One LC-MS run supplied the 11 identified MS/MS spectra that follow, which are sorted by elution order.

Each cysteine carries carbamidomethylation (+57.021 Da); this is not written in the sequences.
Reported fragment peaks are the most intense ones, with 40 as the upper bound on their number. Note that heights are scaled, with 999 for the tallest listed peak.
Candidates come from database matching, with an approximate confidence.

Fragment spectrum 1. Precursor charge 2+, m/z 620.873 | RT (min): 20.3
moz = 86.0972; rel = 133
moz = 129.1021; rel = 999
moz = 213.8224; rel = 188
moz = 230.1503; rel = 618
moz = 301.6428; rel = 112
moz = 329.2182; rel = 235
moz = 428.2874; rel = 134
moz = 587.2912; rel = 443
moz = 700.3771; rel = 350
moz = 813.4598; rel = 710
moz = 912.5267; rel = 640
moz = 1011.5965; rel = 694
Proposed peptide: TKVVIIGSGPNR
How sure: very likely
Ion assignments: imm L/I at 86.0972, b2 at 230.1503, b3 at 329.2182, b4 at 428.2874, y6 at 587.2912, y7 at 700.3771, y8 at 813.4598, y9 at 912.5267, y10 at 1011.5965

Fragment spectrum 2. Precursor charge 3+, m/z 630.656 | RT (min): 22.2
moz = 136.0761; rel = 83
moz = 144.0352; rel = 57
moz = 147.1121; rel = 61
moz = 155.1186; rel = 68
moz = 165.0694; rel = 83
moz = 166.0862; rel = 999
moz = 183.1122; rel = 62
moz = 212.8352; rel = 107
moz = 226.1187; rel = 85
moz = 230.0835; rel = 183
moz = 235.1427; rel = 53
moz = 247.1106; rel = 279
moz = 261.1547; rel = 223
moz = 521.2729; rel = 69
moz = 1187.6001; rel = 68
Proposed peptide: VM(ox)QSLGAPRPTTNPYNK
How sure: very likely
Ion assignments: imm Y at 136.0761, y1 at 147.1121, b2-CH4SO at 183.1122, GAP internal at 226.1187, b2 at 247.1106, y2 at 261.1547, y4 at 521.2729, y10 at 1187.6001

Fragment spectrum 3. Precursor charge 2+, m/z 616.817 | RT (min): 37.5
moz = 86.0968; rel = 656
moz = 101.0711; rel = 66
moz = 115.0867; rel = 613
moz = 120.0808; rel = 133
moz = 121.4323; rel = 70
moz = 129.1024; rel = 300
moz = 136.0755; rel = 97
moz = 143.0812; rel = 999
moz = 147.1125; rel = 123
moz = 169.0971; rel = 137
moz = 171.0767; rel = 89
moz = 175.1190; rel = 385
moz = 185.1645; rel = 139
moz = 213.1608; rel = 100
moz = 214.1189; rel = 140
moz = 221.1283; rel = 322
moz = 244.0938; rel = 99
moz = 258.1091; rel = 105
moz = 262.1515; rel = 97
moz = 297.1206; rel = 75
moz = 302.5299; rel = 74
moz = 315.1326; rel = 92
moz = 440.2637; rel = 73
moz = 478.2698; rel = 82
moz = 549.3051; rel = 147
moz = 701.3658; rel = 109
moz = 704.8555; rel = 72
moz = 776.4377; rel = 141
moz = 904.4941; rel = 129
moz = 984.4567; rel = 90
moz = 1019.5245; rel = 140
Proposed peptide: AAADGANIAM(ox)LAK
How sure: near certain
Ion assignments: imm L/I at 86.0968, a2 at 115.0867, y1-H2O at 129.1024, b2 at 143.0812, y1 at 147.1125, b3 at 214.1189, ADG internal at 244.0938, AAD internal at 258.1091, AADG internal at 315.1326, y4 at 478.2698, y5 at 549.3051, y7 at 776.4377, y9 at 904.4941, y10 at 1019.5245

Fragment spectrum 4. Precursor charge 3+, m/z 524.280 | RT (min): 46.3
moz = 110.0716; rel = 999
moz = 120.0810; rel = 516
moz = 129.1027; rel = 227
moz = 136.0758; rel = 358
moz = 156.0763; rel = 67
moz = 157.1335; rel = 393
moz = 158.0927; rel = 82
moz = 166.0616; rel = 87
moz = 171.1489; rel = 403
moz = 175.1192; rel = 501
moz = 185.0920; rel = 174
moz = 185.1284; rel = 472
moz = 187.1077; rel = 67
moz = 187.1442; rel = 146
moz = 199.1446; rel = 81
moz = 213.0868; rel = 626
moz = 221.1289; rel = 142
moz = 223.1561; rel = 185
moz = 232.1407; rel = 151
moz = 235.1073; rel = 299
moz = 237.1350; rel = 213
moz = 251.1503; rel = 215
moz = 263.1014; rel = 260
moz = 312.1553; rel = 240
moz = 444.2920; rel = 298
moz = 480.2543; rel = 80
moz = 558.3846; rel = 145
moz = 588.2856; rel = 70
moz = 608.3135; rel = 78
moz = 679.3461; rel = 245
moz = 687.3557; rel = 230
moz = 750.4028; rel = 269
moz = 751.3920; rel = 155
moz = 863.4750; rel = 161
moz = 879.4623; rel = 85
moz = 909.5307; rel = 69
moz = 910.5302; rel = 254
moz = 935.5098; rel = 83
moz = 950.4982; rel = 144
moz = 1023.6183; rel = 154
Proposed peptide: VVAVDHAETVEVFR
How sure: very likely
Ion assignments: imm H at 110.0716, imm F at 120.0810, y1-NH3 at 158.0927, a2 at 171.1489, y1 at 175.1192, b2 at 199.1446, y7 at 879.4623, y8 at 950.4982

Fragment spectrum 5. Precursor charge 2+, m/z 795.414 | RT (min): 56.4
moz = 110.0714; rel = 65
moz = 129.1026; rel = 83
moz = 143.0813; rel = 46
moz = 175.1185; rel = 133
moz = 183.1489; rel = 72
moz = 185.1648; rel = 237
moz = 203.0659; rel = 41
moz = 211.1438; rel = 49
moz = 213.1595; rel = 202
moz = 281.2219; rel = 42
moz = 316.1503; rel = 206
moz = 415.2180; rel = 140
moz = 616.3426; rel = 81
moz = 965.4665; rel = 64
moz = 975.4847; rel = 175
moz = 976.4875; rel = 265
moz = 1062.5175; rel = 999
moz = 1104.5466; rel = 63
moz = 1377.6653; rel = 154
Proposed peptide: VLSDLPGYEGSTPVR
How sure: very likely
Ion assignments: y1 at 175.1185, LP-CO internal at 183.1489, a2 at 185.1648, SD internal at 203.0659, LP internal at 211.1438, b2 at 213.1595, LSD internal at 316.1503, b4 at 415.2180, y6 at 616.3426, y9 at 965.4665, y10 at 1062.5175, y13 at 1377.6653

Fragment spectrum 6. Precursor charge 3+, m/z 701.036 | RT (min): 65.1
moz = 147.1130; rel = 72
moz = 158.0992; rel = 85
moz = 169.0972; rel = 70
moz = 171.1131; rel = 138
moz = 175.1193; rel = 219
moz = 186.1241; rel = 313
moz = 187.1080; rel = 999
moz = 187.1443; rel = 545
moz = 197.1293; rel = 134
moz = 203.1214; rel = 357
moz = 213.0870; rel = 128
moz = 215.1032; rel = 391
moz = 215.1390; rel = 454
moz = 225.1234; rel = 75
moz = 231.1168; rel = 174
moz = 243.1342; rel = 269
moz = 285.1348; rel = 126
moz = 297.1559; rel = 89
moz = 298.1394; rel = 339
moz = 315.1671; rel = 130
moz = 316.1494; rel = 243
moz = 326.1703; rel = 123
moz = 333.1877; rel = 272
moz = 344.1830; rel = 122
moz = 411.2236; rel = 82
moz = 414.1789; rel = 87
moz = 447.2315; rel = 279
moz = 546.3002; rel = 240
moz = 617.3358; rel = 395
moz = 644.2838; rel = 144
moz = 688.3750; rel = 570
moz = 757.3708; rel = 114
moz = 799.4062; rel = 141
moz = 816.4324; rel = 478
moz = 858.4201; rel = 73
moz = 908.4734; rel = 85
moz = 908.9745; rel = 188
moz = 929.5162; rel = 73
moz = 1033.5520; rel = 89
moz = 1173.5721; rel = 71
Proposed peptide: MVFHEITKDAIQAAVGNTR
How sure: near certain
Ion assignments: y1 at 175.1193, a2 at 203.1214, b2 at 231.1168, KDA internal at 315.1671, EIT-H2O internal at 326.1703, EIT internal at 344.1830, FHE internal at 414.1789, y4 at 447.2315, y5 at 546.3002, y6 at 617.3358, b5 at 644.2838, y7 at 688.3750, b6 at 757.3708, y8-NH3 at 799.4062, y8 at 816.4324, b7 at 858.4201, y9 at 929.5162

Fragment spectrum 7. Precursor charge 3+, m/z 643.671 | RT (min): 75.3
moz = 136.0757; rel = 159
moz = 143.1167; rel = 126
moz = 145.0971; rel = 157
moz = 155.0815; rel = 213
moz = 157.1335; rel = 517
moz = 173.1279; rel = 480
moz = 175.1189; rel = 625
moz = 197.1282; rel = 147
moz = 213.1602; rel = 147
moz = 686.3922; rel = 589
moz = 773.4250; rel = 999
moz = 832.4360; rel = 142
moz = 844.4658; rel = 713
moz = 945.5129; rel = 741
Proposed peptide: QAADELATALTASGQQVVR
How sure: very likely
Ion assignments: y1 at 175.1189, y6 at 686.3922, y7 at 773.4250, y8 at 844.4658, y9 at 945.5129

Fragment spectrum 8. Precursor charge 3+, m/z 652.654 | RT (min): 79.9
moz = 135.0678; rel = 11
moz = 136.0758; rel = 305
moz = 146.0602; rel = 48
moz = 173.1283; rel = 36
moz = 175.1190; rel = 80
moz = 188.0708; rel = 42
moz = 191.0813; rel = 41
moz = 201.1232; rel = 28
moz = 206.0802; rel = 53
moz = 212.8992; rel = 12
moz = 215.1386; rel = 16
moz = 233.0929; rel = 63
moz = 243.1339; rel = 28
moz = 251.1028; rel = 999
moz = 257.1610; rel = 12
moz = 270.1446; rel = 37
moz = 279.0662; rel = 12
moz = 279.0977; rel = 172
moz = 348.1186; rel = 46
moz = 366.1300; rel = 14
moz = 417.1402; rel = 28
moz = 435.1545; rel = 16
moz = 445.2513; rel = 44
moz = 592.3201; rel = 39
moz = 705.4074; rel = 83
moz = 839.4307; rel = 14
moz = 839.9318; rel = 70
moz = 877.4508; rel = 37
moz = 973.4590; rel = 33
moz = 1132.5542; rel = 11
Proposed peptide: DYSSLEIDRGDLFGNVR
How sure: very likely
Ion assignments: imm Y at 136.0758, SL-CO internal at 173.1283, y1 at 175.1190, SL internal at 201.1232, LE-CO internal at 215.1386, LE internal at 243.1339, a2 at 251.1028, y2-NH3 at 257.1610, b2 at 279.0977, b3-H2O at 348.1186, b3 at 366.1300, b4-H2O at 435.1545, y4 at 445.2513, y5 at 592.3201, y6 at 705.4074, y15(2+) at 839.4307, y8 at 877.4508

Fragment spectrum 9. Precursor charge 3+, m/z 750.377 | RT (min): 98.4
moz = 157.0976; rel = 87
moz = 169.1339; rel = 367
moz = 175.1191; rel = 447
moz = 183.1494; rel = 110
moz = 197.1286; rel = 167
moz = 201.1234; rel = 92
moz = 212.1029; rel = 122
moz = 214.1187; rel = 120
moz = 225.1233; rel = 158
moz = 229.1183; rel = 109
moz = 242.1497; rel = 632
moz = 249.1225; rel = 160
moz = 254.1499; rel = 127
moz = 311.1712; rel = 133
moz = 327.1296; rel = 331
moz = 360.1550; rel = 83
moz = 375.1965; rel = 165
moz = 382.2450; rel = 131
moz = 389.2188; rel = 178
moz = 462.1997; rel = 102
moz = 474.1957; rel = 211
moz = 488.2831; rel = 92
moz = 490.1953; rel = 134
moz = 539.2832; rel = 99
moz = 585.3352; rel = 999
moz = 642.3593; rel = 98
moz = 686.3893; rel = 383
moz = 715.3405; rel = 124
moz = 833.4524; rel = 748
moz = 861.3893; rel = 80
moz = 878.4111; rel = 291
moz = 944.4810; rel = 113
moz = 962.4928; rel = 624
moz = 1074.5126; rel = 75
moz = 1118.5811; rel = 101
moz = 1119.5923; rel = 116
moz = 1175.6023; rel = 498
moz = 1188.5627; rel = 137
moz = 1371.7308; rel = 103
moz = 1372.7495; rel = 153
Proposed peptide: LQFPNDYPVGGVEFTPLAER
How sure: near certain
Ion assignments: VG internal at 157.0976, PV-CO internal at 169.1339, y1 at 175.1191, PV internal at 197.1286, VE-CO internal at 201.1234, PN internal at 212.1029, VGG internal at 214.1187, b2-NH3 at 225.1233, VE internal at 229.1183, b2 at 242.1497, FT internal at 249.1225, PVG internal at 254.1499, PVGG internal at 311.1712, PND internal at 327.1296, y3 at 375.1965, b3 at 389.2188, FPND internal at 474.1957, y4 at 488.2831, PNDY internal at 490.1953, PVGGVE internal at 539.2832, y5 at 585.3352, y6 at 686.3893, b6 at 715.3405, y7 at 833.4524, b7 at 878.4111, y8-H2O at 944.4810, y8 at 962.4928, b9 at 1074.5126, y10 at 1118.5811, y10 iso1 at 1119.5923, y11 at 1175.6023, b11 at 1188.5627, y13 at 1371.7308

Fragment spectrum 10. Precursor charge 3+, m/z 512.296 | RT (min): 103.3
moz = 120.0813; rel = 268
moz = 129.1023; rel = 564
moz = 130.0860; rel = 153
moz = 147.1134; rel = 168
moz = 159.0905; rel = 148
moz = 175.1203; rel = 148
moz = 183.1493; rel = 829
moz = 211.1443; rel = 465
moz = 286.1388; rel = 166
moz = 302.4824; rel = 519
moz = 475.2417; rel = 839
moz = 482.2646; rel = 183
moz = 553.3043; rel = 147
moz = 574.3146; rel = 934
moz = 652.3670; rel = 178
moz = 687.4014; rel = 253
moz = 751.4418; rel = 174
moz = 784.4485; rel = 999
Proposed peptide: LGPVDAVVPLVGGWR
How sure: very likely
Ion assignments: imm W at 159.0905, y1 at 175.1203, PL-CO internal at 183.1493, PL internal at 211.1443, y4 at 475.2417, b5 at 482.2646, b6 at 553.3043, y5 at 574.3146, b7 at 652.3670, y6 at 687.4014, b8 at 751.4418, y7 at 784.4485

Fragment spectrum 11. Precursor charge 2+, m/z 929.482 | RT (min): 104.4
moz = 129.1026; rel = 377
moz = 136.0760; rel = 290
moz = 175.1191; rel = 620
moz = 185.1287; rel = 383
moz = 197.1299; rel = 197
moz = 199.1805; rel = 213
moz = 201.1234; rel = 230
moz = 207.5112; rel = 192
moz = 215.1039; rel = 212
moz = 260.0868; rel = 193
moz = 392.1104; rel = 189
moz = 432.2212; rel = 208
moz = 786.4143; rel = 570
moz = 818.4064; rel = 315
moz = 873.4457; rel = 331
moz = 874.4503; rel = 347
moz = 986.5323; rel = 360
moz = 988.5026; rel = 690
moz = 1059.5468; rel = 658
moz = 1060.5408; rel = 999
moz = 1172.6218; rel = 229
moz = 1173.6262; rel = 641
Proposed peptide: LAESGDLLAAVSALDEAGR
How sure: very likely
Ion assignments: y1 at 175.1191, b2 at 185.1287, SGD internal at 260.0868, y4 at 432.2212, y8 at 818.4064, y10 at 988.5026, y11 at 1059.5468, y12 at 1172.6218

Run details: The sample analysed here came from Microbacterium sp. Sample details: strain: HG3. Peptides were generated by digestion with trypsin. The spectra were recorded on Q Exactive HF.